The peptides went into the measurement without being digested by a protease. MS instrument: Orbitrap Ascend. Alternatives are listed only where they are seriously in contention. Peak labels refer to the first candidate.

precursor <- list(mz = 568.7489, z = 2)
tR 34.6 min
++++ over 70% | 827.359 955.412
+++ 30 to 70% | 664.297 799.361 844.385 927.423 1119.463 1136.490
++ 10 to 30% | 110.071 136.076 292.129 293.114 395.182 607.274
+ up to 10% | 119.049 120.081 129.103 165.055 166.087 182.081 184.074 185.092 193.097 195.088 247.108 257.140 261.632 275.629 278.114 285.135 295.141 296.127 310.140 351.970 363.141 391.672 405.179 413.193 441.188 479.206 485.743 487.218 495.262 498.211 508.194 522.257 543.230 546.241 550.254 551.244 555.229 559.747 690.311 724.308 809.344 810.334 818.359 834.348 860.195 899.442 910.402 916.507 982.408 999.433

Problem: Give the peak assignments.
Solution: {"y1 +Y": 182.08, "y2 +Q": 310.14, "y6": 724.31, "y8 +FQ": 999.43, "b2 +HF": 285.14, "b3 +Q": 413.19, "b4 +H": 550.25, "b4++": 275.63, "b5 +G": 607.27, "b6 +G": 664.30, "b7 +Y": 827.36, "b8 +Q": 955.41, "y2-H2O": 292.13, "y2-NH3": 293.11, "y8-NH3": 982.41, "b3-H2O": 395.18, "b7-H2O": 809.34, "b7-NH3": 810.33, "b7-H2O++": 405.18, "a2": 257.14, "a4": 522.26, "a7": 799.36, "a8": 927.42, "p-H2O++": 559.75, "p": 1136.49, "internal HG": 195.09, "internal GGY": 278.11, "immonium H": 110.07, "immonium F": 120.08, "immonium Y": 136.08}

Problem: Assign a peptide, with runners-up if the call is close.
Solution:
  HFQHGGYQY (prob. 0.99)

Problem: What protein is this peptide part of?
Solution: Protein FAM98A (FAM98A, Q8NCA5), residues 497 to 505.

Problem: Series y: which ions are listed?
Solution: y1, y2, y6 and y8.

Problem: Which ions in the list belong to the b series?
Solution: b2, b3, b4, b5, b6, b7 and b8.